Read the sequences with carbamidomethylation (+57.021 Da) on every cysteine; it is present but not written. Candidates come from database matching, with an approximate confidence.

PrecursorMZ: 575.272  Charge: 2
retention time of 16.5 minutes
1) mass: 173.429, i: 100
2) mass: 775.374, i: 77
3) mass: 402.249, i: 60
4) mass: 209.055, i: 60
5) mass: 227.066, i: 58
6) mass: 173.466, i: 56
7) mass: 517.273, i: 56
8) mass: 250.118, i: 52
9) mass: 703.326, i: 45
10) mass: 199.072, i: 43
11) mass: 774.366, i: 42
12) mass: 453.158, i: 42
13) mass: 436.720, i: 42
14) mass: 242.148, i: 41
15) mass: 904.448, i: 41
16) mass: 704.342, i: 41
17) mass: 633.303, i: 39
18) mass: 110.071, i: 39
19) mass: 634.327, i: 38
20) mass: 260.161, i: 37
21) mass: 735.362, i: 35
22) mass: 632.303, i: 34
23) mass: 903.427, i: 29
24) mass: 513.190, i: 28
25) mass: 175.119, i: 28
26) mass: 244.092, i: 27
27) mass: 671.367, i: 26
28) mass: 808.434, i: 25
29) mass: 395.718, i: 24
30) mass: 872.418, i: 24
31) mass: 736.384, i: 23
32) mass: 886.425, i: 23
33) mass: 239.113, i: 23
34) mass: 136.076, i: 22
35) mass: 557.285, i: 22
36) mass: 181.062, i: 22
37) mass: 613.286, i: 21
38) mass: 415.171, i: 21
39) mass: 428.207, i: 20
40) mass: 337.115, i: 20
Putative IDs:
1) NYHTLM(+15.99)NP(+15.99)K 0.50
Labelled peaks: 110.071 imm(H) | 136.076 imm(Y) | 242.148 y2-18 | 250.118 a2 | 260.161 y2 | 415.171 b3 | 428.207 y7-17^2 | 436.720 y7^2 | 634.327 y5 | 671.367 y6-64 | 735.362 y6 | 808.434 y7-64 | 872.418 y7

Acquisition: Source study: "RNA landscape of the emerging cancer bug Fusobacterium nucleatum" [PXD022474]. Sample species: Fusobacterium nucleatum subsp. nucleatum ATCC 23726. The sample: strain: ATCC 23726. Cleaved with trypsin. Run on Orbitrap Fusion, fragmented with HCD.